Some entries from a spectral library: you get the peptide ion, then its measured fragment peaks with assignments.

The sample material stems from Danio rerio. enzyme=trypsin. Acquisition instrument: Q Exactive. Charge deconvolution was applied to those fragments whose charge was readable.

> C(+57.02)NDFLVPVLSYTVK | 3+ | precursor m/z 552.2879
102.055 , 10;
120.081 , 44 = immonium F;
129.102 , 18 = y1-H2O;
130.086 , 5 = y1-NH3;
133.043 , 6 = a1;
136.076 , 13 = immonium Y;
141.102 , 6;
147.113 , 17 = y1;
156.102 , 7;
159.113 , 21;
169.133 , 33;
173.128 , 46;
175.087 , 10;
175.119 , 6;
183.112 , 5;
187.107 , 24;
197.128 , 19;
201.123 , 100;
207.113 , 4;
215.103 , 7;
215.139 , 4;
229.118 , 17;
235.108 , 4;
244.165 , 8;
262.140 , 4;
275.080 , 6 = b2;
277.082 , 9;
298.140 , 6;
310.213 , 6 = int. LVP;
316.149 , 10;
345.178 , 7;
347.228 , 6 = y3;
373.081 , 4 = b3-NH3;
377.145 , 7 = int. NDF;
390.107 , 31 = b3;
409.176 , 6;
415.216 , 4;
446.221 , 9;
458.308 , 5;
484.239 , 5;
490.228 , 5 = int. NDFL;
492.155 , 5;
509.180 , 7 = a4;
510.227 , 16;
537.176 , 23 = b4;
597.324 , 16 = y5;
609.289 , 5;
622.264 , 8 = a5;
650.258 , 12 = b5;
660.316 , 6;
661.336 , 4;
710.407 , 42 = y6;
713.369 , 4;
724.316 , 10;
745.365 , 8;
789.357 , 10;
809.475 , 14 = y7;
853.357 , 14;
892.433 , 16;
906.529 , 66 = y8;
952.424 , 4;
1092.548 , 7;
1239.599 , 6;
1239.619 , 11
Conf.: 99%

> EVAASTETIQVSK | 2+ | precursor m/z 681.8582
101.071 , 5 = immonium Q;
102.056 , 9 = a1;
110.071 , 23;
115.087 , 6 = int. AA-CO;
120.081 , 9;
129.102 , 21 = y1-H2O;
130.086 , 8 = y1-NH3;
136.076 , 9;
141.102 , 6;
143.081 , 11 = int. AA;
147.113 , 26 = y1;
156.102 , 5;
159.077 , 6 = int. AS;
169.097 , 8;
171.076 , 3 = int. ST-H2O;
171.112 , 4 = int. VA;
173.129 , 17;
183.112 , 23;
189.087 , 6 = int. ST;
199.181 , 8;
201.123 , 100 = a2;
211.107 , 14 = b2-H2O;
213.124 , 3;
228.134 , 4 = int. QV;
229.118 , 31 = b2;
230.116 , 6 = int. AAS;
234.145 , 18 = y2;
239.114 , 5;
243.096 , 4;
254.150 , 8;
258.145 , 4;
282.144 , 50 = b3-H2O;
300.153 , 24 = b3;
305.182 , 5;
315.167 , 4 = int. QVS;
325.187 , 8;
333.214 , 12 = y3;
353.182 , 7 = b4-H2O;
359.196 , 4;
371.192 , 6 = b4;
401.163 , 4;
443.263 , 4 = y4-H2O;
444.245 , 14 = y4-NH3;
461.272 , 17 = y4;
470.219 , 13;
531.274 , 12;
537.277 , 4;
574.356 , 7 = y5;
580.795 , 4;
656.316 , 5;
673.329 , 6;
675.406 , 15 = y6;
717.384 , 4;
804.443 , 18 = y7;
900.397 , 5;
905.499 , 19 = y8;
906.488 , 6;
964.400 , 9;
992.525 , 44 = y9;
1017.060 , 4;
1063.567 , 18 = y10;
1064.556 , 8;
1134.599 , 40 = y11;
1160.572 , 6
Conf.: 99%

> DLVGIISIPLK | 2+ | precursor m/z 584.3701
101.071 , 4;
102.055 , 2;
110.072 , 3;
115.087 , 3;
120.081 , 26;
129.102 , 11 = y1-H2O;
130.086 , 8 = y1-NH3;
136.076 , 13;
141.102 , 3;
143.118 , 2 = int. GI-CO;
147.113 , 20 = y1;
156.102 , 2;
157.097 , 3 = int. VG;
157.133 , 6;
159.092 , 4;
159.113 , 16;
169.133 , 2;
171.113 , 6 = int. GI;
173.129 , 4;
175.119 , 3;
183.113 , 5;
183.149 , 9 = int. IP-CO;
185.128 , 7;
185.165 , 4;
187.108 , 9;
187.144 , 3;
199.180 , 3;
200.138 , 2;
201.123 , 100 = a2;
211.143 , 12 = int. IP;
215.138 , 3;
219.148 , 7;
221.128 , 3;
226.119 , 4;
229.118 , 71 = b2;
242.150 , 3;
242.186 , 2 = y2-H2O;
260.197 , 6 = y2;
270.181 , 6 = y5-H2O^2;
277.118 , 3;
284.197 , 4 = int. GII;
294.183 , 3;
298.176 , 6 = int. SIP;
303.160 , 25;
314.171 , 4;
328.186 , 6 = b3;
339.202 , 2;
339.239 , 4 = y3-H2O;
353.218 , 16;
354.181 , 2;
357.211 , 2 = a4;
357.249 , 83 = y3;
371.229 , 7 = int. GIIS;
385.206 , 14 = b4;
452.285 , 6;
466.305 , 4;
470.336 , 4 = y4;
498.292 , 3 = b5;
557.366 , 13 = y5;
670.446 , 27 = y6;
686.346 , 3;
783.530 , 5 = y7;
840.553 , 48 = y8;
939.619 , 12 = y9
Conf.: 99%

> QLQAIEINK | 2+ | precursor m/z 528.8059
101.071 , 49 = a1;
110.072 , 54;
115.087 , 17;
120.081 , 68;
128.107 , 18;
129.066 , 13;
129.102 , 86 = y1-H2O;
130.086 , 33 = y1-NH3;
136.076 , 52;
143.082 , 24;
143.118 , 23;
147.113 , 54 = y1;
155.081 , 15;
157.133 , 17;
158.093 , 19;
159.113 , 15;
171.113 , 19;
173.092 , 36;
173.129 , 61;
175.119 , 31;
185.129 , 15;
185.165 , 21;
186.123 , 14;
187.108 , 15;
187.144 , 38;
196.144 , 17;
197.128 , 44;
201.123 , 37;
204.134 , 13;
214.118 , 12;
214.155 , 35 = a2;
215.139 , 39;
219.150 , 13;
224.140 , 19 = b2-H2O;
225.122 , 23 = b2-NH3;
226.119 , 12;
240.134 , 13;
242.150 , 15 = b2;
243.095 , 51;
258.145 , 15;
261.156 , 29 = y2;
268.166 , 33;
314.132 , 38;
314.169 , 16 = int. AIE;
344.172 , 14;
353.180 , 39 = b3-NH3;
356.179 , 100;
374.239 , 15 = y3;
503.280 , 23 = y4;
531.290 , 16;
569.344 , 14;
625.312 , 25;
630.356 , 24;
665.361 , 15 = b6-H2O;
687.322 , 18;
687.403 , 19 = y6;
754.354 , 16;
797.449 , 19 = y7-H2O;
815.462 , 14 = y7;
843.461 , 27;
869.380 , 18;
956.408 , 32;
1038.593 , 35;
1149.530 , 29
Conf.: 99%

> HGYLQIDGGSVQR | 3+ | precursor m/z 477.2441
101.071 , 33 = immonium Q;
102.055 , 12;
110.071 , 54 = immonium H;
120.081 , 75;
129.066 , 18;
129.102 , 33;
130.086 , 11;
136.075 , 52 = immonium Y;
141.102 , 6;
143.118 , 13;
145.061 , 7 = int. GS;
147.113 , 23;
152.070 , 6;
157.133 , 45;
159.076 , 15;
173.055 , 10 = int. DG;
173.129 , 13;
175.119 , 44 = y1;
183.113 , 8;
184.072 , 7;
185.128 , 21;
185.165 , 8;
187.108 , 21 = int. SV;
187.144 , 7;
195.088 , 33 = b2;
197.129 , 20;
201.123 , 14 = int. ID-CO;
215.139 , 12;
219.112 , 6;
219.150 , 20;
225.123 , 6;
228.134 , 8 = int. VQ;
229.117 , 8 = int. ID;
230.076 , 10 = int. DGG;
242.149 , 11 = int. LQ;
247.145 , 7;
249.159 , 27 = int. YL-CO;
277.155 , 9 = int. YL;
286.151 , 17 = y2-NH3;
300.151 , 8 = b5^2;
303.178 , 25 = y2;
334.181 , 12;
340.143 , 15 = b3-H2O;
358.151 , 61 = b3;
371.203 , 7;
402.245 , 10 = y3;
430.227 , 6;
443.239 , 8 = a4;
471.234 , 75 = b4;
488.263 , 56;
499.226 , 13;
532.246 , 7;
546.301 , 18 = y5;
573.261 , 7;
599.291 , 100 = b5;
603.319 , 92 = y6;
679.371 , 19;
700.333 , 23 = y7-H2O;
718.346 , 81 = y7;
737.396 , 12;
813.418 , 6 = y8-H2O;
831.431 , 12 = y8;
842.425 , 9;
1190.725 , 7
Conf.: 99%